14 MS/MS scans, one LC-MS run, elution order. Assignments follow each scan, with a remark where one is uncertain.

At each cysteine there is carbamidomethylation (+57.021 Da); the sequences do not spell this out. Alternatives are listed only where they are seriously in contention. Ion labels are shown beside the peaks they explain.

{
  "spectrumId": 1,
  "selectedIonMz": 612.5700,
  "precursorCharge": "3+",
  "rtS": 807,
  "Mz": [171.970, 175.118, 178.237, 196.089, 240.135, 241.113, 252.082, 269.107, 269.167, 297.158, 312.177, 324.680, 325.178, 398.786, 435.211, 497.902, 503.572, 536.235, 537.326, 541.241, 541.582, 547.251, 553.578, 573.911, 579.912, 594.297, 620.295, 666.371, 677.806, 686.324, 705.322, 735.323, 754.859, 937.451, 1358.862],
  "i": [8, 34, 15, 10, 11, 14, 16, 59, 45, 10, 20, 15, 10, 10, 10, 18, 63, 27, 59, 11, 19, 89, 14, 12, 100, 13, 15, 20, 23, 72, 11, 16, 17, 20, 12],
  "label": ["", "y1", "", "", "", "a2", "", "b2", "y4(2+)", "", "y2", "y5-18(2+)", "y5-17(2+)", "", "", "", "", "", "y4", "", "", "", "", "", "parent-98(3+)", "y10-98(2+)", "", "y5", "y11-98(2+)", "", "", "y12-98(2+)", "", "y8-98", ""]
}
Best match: MHDS[Phospho]HLSS[Phospho]DEPKHR
How sure: possible
Next best: MHDS[Phospho]HLS[Phospho]SDEPKHR (possible)

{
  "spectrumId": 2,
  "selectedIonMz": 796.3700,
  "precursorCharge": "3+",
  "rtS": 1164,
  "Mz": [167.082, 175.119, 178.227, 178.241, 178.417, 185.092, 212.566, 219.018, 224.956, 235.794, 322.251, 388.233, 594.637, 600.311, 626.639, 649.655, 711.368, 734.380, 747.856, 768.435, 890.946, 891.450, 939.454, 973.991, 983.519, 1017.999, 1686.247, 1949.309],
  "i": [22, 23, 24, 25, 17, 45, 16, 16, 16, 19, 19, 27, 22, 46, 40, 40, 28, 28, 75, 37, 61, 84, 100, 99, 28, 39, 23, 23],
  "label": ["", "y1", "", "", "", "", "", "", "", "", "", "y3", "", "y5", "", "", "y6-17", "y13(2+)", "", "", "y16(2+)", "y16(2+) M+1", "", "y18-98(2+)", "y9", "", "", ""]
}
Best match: ASPSPS[Phospho]PSEARQEPASKPDVNR
How sure: likely

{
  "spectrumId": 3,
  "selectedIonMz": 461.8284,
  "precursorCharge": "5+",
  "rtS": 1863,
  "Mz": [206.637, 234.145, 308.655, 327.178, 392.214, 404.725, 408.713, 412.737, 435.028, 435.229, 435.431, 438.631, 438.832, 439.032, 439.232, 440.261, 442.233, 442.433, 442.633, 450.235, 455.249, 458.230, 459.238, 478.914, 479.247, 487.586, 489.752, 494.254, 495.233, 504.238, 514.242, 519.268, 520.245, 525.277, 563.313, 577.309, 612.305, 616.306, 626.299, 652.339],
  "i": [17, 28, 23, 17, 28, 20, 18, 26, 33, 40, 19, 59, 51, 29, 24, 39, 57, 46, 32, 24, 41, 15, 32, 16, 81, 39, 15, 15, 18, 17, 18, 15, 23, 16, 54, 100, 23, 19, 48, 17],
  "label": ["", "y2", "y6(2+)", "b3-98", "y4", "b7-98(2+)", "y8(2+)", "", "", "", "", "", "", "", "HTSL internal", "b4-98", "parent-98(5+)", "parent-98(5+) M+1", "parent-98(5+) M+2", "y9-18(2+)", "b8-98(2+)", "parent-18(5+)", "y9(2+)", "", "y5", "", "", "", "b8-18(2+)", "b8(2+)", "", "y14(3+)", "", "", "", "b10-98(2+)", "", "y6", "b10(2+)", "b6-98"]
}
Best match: TRS[Phospho]LPDRTPFHTSLHSGTSK
How sure: likely
Next best: T[Phospho]RSLPDRTPFHTSLHSGTSK (unlikely)

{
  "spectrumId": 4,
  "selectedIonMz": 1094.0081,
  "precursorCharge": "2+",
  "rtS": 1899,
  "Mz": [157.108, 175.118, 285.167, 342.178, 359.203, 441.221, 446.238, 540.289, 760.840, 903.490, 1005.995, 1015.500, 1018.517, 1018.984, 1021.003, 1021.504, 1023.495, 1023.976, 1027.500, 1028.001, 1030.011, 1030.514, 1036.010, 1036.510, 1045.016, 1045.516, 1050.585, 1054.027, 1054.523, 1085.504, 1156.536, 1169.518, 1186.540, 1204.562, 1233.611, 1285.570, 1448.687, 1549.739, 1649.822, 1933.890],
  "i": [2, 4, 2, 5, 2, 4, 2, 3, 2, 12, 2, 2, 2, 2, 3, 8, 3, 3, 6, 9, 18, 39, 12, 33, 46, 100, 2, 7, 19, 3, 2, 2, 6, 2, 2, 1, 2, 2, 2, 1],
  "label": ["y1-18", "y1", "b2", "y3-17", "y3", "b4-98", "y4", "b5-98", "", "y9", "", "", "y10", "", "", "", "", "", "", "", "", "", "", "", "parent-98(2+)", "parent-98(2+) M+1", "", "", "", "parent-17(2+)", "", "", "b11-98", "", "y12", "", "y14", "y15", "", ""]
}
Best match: RQSS[Phospho]VTSQSQDVASLSSPSR
How sure: possible
Next best: RQS[Phospho]SVTSQSQDVASLSSPSR (possible)

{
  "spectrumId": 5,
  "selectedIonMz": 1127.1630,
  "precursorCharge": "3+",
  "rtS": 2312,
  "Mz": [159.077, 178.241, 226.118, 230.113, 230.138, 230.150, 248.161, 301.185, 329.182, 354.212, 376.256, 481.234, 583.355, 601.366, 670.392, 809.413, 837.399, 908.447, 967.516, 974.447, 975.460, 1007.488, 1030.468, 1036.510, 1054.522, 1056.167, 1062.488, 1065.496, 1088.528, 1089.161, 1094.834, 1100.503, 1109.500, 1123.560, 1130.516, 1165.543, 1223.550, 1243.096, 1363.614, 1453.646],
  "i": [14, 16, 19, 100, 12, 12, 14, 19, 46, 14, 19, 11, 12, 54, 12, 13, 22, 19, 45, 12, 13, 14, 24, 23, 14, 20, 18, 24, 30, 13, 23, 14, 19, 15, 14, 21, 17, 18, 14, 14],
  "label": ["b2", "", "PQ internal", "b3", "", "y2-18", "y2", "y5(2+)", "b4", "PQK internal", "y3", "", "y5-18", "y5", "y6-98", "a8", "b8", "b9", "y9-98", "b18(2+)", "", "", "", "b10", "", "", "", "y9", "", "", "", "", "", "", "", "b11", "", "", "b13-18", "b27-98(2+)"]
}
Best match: SAAVLEEHAQEDTAQETHLSS[Phospho]PAES[Phospho]PQKTK
How sure: likely

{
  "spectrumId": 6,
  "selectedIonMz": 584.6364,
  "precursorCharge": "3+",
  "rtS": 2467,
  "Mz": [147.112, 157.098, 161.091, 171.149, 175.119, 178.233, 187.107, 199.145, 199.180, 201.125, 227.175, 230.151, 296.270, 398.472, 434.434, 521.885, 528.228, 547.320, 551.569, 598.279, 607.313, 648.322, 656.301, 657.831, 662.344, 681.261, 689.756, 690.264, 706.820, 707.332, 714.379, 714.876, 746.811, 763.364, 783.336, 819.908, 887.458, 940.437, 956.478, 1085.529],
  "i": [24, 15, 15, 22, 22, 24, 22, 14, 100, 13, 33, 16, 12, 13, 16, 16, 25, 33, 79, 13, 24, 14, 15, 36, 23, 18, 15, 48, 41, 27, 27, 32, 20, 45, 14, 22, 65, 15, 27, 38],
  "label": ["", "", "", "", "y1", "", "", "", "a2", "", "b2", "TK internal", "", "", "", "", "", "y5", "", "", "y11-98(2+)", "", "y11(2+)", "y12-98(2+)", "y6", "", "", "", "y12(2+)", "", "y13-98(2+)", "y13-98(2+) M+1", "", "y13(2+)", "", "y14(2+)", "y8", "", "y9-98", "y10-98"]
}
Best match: ILITKES[Phospho]PQDSAITR
How sure: confident
Modifications: phosphorylation on S7; Precursor mass error: +0.4 ppm; Share of listed intensity explained: 55%

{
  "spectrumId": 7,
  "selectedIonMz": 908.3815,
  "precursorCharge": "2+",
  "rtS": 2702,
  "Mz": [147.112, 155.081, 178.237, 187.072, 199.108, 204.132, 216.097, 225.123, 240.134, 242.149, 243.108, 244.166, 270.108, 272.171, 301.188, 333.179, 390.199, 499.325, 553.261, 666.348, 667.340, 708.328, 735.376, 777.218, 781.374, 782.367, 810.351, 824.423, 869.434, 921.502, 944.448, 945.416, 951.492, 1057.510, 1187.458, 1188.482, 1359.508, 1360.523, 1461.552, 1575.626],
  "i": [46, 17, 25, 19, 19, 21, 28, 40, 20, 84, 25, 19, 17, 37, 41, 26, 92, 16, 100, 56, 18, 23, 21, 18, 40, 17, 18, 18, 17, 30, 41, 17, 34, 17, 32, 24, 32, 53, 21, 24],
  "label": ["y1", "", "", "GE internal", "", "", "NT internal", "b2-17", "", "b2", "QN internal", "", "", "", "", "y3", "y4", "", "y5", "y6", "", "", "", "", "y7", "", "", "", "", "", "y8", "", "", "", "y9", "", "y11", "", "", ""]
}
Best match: IQNTGDY[Phospho]YDLYGGEK
How sure: probable
Modifications: phosphorylation on Y7; Precursor mass error: +4.6 ppm; Share of listed intensity explained: 52%

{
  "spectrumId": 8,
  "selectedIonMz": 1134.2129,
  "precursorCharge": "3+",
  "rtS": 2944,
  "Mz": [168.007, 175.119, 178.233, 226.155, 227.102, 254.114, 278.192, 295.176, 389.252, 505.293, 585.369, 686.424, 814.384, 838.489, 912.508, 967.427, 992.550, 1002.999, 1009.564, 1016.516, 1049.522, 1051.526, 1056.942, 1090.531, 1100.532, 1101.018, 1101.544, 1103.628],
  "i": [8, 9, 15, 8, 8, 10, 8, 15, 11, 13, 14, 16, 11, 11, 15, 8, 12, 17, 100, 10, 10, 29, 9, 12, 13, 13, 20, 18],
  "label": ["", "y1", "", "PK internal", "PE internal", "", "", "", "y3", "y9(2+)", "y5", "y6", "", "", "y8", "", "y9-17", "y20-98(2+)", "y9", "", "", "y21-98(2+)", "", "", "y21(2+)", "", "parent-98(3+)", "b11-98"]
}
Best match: VPS[Phospho]PKQDAIGKPPPSSTSAGNQS[Phospho]PPETPVLTR
How sure: possible
Next best: VPS[Phospho]PKQDAIGKPPPSSTS[Phospho]AGNQSPPETPVLTR (unlikely); VPS[Phospho]PKQDAIGKPPPSS[Phospho]TSAGNQSPPETPVLTR (unlikely); VPS[Phospho]PKQDAIGKPPPS[Phospho]STSAGNQSPPETPVLTR (unlikely)

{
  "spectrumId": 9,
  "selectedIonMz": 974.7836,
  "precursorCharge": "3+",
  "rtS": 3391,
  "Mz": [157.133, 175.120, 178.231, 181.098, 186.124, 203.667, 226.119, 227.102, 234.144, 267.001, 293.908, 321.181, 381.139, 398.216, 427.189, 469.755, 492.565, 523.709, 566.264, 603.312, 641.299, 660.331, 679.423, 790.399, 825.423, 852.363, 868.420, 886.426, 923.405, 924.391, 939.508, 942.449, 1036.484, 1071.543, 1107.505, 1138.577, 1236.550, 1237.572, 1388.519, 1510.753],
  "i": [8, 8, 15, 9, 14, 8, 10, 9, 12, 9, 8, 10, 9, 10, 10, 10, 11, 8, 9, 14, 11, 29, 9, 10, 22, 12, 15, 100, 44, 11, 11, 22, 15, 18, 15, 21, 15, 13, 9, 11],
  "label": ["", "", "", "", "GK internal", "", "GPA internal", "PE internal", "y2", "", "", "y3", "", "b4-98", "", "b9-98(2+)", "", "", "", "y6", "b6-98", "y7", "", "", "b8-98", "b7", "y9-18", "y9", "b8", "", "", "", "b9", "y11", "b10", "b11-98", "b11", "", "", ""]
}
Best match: TRAS[Phospho]NELALAELEEDEGKPEGPANSSK
How sure: probable
Next best: T[Phospho]RASNELALAELEEDEGKPEGPANSSK (unlikely)
Modifications: phosphorylation on S4; Precursor mass error: -0.1 ppm; Share of listed intensity explained: 66%

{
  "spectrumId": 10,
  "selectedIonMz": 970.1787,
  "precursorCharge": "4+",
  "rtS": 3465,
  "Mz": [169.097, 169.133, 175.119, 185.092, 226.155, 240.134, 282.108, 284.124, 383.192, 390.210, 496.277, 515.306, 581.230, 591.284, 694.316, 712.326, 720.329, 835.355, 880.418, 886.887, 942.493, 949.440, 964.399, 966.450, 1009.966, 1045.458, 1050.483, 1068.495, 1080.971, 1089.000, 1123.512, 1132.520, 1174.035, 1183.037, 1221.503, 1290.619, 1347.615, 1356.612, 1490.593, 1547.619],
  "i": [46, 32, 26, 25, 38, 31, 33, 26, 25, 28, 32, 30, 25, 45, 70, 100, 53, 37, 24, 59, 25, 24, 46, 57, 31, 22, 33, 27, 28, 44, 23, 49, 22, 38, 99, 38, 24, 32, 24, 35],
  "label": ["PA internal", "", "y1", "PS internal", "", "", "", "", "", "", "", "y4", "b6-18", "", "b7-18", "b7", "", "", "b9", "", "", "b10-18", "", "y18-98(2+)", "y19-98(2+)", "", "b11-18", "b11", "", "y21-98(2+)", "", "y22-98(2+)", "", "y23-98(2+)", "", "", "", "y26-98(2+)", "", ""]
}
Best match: GEHSSTLPASTPSYTSGTSPTS[Phospho]LSSLEEDSDSSPSRR
How sure: unlikely
Next best: GEHSSTLPASTPSYTSGTSPTSLS[Phospho]SLEEDSDSSPSRR (unlikely); GEHSSTLPASTPSYTSGTSPT[Phospho]SLSSLEEDSDSSPSRR (unlikely); GEHSSTLPASTPSYTSGTSPTSLSSLEEDSDSS[Phospho]PSRR (unlikely)

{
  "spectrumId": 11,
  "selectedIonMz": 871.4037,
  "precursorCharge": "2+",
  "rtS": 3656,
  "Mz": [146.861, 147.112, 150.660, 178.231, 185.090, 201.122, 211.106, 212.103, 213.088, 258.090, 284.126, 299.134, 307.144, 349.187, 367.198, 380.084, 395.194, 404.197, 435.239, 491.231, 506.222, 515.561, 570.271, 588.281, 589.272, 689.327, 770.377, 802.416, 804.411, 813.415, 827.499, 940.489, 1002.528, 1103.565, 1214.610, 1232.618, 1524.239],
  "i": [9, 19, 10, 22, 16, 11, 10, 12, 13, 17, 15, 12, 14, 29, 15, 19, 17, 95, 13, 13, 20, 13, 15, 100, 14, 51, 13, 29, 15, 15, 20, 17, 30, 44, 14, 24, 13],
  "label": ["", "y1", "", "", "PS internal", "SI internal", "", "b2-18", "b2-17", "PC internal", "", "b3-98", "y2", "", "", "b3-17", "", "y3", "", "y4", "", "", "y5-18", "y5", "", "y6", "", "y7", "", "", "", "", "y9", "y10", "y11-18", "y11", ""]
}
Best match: QTS[Phospho]LETSILTPSPCK
How sure: likely
Next best: QT[Phospho]SLETSILTPSPCK (unlikely)

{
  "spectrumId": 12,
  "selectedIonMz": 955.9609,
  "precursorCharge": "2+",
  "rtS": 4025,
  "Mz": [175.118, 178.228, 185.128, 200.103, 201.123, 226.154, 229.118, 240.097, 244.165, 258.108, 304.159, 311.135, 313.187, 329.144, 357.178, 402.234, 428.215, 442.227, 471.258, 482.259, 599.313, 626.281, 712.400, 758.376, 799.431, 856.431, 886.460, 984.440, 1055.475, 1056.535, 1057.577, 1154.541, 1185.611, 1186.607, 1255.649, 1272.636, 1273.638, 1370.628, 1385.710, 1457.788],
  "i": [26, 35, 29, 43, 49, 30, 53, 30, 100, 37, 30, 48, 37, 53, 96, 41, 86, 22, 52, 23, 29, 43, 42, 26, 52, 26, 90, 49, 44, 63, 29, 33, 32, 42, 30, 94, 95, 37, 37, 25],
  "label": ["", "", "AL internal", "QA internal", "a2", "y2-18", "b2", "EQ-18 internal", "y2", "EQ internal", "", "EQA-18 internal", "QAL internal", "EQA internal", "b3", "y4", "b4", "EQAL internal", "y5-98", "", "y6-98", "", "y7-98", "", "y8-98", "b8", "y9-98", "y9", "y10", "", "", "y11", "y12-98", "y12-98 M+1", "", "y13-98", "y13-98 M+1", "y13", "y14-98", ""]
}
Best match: VEQALSEVASSLQS[Phospho]SAPK
How sure: probable
Next best: VEQALSEVASSLQSS[Phospho]APK (unlikely)
Modifications: phosphorylation on S14; Precursor mass error: +2.0 ppm; Share of listed intensity explained: 82%

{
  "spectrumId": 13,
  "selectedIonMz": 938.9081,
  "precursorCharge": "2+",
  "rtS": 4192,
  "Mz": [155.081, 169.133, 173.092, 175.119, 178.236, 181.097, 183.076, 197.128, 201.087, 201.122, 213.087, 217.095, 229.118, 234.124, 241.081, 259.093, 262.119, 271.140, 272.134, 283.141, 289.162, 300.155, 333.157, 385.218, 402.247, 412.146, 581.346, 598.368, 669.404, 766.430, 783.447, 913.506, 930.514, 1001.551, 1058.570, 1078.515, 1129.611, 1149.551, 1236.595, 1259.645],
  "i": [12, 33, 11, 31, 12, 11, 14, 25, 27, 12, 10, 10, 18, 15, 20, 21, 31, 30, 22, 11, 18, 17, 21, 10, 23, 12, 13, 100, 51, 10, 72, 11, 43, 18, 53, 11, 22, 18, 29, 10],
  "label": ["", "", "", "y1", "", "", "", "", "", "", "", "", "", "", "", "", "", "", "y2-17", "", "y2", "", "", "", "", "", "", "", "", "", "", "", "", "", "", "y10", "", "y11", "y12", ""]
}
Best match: S[Phospho]SSDALSASFNGDVLGNR
How sure: likely
Next best: SSS[Phospho]DALSASFNGDVLGNR (unlikely)

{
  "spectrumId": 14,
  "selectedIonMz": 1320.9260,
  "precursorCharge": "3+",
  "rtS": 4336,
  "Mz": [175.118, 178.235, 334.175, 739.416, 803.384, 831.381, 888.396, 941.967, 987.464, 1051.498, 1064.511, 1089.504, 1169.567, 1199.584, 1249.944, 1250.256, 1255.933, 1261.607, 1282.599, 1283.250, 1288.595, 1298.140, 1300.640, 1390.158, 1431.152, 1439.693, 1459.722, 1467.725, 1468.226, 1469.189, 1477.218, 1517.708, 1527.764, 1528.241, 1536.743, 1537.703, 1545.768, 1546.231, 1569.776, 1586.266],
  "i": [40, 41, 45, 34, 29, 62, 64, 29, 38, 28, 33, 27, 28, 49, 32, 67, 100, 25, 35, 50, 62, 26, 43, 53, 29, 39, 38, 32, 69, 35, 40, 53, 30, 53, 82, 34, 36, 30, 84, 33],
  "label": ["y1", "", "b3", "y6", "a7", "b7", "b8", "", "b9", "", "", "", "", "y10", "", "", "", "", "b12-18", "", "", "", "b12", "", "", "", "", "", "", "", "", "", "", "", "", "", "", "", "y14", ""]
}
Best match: GIYSCIHGVAIEERQS[Phospho]VMNS[Phospho]PTATMNNTHSNILR
How sure: probable
Modifications: phosphorylation on S16 and phosphorylation on S20; Precursor mass error: +1.1 ppm; Share of listed intensity explained: 30%

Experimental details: Origin (species): Mus musculus. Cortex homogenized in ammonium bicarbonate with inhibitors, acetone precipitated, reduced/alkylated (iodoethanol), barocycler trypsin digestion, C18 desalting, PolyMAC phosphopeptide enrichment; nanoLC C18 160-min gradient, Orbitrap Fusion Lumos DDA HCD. Sample conditions: strain: C57; material: sensorimotor cortex homogenate; treatment: alpha-synuclein preformed fibrils; time: 3 months post-injection; extract: phosphopeptide enrichment (PolyMAC). The peptides result from digestion with trypsin. Instrument: Orbitrap Fusion Lumos (fragmentation by HCD).